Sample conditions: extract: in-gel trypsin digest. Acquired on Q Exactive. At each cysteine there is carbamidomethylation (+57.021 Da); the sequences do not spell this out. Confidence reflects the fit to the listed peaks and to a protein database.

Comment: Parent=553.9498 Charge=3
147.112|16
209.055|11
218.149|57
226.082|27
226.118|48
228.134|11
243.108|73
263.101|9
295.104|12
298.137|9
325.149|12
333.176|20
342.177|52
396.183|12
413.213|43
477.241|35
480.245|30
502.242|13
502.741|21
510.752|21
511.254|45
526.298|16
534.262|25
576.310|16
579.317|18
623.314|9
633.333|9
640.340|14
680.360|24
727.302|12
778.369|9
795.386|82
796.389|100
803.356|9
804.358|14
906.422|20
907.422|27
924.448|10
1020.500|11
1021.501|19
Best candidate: NQVALNPQN[Deamidated]TVFDAK
Posterior probability: 0.98
Elemental formula: C72H114N20O25 | Cleavages seen: 12 of 14
Fragment assignments:
147.112 → y1
218.149 → y2
333.176 → y3
480.245 → y4
579.317 → y5
680.360 → y6
795.386 → y7
1020.500 → y9
510.752 → y9^2
243.108 → b2
342.177 → b3
413.213 → b4
526.298 → b5
640.340 → b6
906.422 → y8-NH3
502.242 → y9-NH3^2
226.082 → b2-NH3
325.149 → b3-NH3
396.183 → b4-NH3
623.314 → b6-NH3
226.118 → int. PQ
228.134 → int. QV
263.101 → int. FD